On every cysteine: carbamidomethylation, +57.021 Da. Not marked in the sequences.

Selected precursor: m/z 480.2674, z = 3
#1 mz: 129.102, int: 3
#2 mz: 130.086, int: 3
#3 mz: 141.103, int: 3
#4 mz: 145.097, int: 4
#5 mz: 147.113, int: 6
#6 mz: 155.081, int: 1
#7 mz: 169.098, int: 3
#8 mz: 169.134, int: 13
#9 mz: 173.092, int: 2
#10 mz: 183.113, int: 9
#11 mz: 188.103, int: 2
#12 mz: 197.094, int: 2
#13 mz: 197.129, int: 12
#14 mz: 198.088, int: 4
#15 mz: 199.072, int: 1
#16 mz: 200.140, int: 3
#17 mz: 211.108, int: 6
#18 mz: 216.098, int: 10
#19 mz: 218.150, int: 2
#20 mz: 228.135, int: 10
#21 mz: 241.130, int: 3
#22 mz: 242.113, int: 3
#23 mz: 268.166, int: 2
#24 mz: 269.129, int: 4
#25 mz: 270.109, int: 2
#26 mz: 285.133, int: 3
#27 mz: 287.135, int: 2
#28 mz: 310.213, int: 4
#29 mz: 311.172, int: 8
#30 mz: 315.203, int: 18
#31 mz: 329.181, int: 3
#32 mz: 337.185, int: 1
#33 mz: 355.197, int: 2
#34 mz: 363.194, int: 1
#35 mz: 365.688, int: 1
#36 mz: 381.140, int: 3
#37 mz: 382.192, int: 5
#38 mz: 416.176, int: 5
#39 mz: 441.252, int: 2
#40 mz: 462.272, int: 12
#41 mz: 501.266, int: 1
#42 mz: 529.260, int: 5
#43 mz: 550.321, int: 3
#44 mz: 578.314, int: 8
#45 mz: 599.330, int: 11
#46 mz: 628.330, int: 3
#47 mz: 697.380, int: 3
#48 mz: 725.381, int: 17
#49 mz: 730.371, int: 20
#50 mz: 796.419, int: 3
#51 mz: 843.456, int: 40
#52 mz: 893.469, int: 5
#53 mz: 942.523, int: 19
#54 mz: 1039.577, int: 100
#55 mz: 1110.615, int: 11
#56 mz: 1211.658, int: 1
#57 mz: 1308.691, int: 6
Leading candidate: LNTAPVIMHFPAK
Probability correct: 99%
Modifications: none; Calculated monoisotopic mass: 1437.7802 Da; Matched intensity: 87%; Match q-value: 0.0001; Neutral mass: 1437.780 Da
Peaks accounted for:
| m/z | ion |
|---|---|
| 147.113 | y1 |
| 218.150 | y2 |
| 315.203 | y3 |
| 462.272 | y4 |
| 599.330 | y5 |
| 730.371 | y6 |
| 365.688 | y6++ |
| 843.456 | y7 |
| 942.523 | y8 |
| 1039.577 | y9 |
| 1110.615 | y10 |
| 1211.658 | y11 |
| 228.135 | b2 |
| 329.181 | b3 |
| 129.102 | y1-H2O |
| 130.086 | y1-NH3 |
| 211.108 | b2-NH3 |
| 311.172 | b3-H2O |
| 200.140 | a2 |
| 141.103 | int. AP-CO |
| 145.097 | int. TA-CO |
| 155.081 | int. TA-H2O |
| 169.098 | int. AP |
| 169.134 | int. PV-CO |
| 173.092 | int. TA |
| 188.103 | int. NT-CO |
| 197.129 | int. PV |
| 198.088 | int. NT-H2O |
| 216.098 | int. NT |
| 268.166 | int. APV |
| 285.133 | int. HF |
| 287.135 | int. NTA |
| 310.213 | int. PVI |
| 382.192 | int. IMH |
| 416.176 | int. MHF |
| 441.252 | int. PVIM |
| 529.260 | int. IMHF |
| 578.314 | int. PVIMH |
| 725.381 | int. PVIMHF |

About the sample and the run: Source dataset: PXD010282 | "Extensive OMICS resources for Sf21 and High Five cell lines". The study's record names Spodoptera frugiperda and Trichoplusia ni. Conditions of this sample: strain: High Five; material: cells; extract: tryptic peptides, high pH reversed-phase prefractionated; method: MaxQuant Andromeda peak list, HCD FTMS. The digestion used trypsin. Note that fragments of known charge are reported as if singly charged.